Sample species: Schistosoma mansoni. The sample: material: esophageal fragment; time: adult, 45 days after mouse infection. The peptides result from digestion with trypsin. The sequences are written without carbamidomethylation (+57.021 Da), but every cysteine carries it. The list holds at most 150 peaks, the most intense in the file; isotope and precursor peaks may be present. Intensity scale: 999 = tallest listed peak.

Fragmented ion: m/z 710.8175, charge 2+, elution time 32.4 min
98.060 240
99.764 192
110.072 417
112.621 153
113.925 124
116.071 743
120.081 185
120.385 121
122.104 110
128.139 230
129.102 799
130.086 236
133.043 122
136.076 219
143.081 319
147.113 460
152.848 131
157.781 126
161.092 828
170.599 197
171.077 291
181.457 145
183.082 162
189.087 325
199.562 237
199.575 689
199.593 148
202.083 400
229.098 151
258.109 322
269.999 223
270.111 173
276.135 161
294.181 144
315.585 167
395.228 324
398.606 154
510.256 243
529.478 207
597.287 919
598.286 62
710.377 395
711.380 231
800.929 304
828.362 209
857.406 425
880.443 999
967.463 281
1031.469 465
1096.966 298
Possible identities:
#1 STSNSSM[+15.9949]LSDTFK (99%)
Modifications: oxidation on M7; Chemical formula: C57H93N15O25S; Mass error: +1.2 ppm; Explained intensity: 46%; Organism: Schistosoma mansoni; Neutral mass: 1419.620 Da
Fragment assignments:
  147.113 y1
  294.181 y2
  395.228 y3
  510.256 y4
  597.287 y5
  857.406 y7
  1031.469 y9
  189.087 b2
  129.102 y1-H2O
  130.086 y1-NH3
  880.443 y8-CH4SO
  171.077 b2-H2O
  258.109 b3-H2O
  161.092 a2
  120.081 immonium F
  598.286 y5 isotope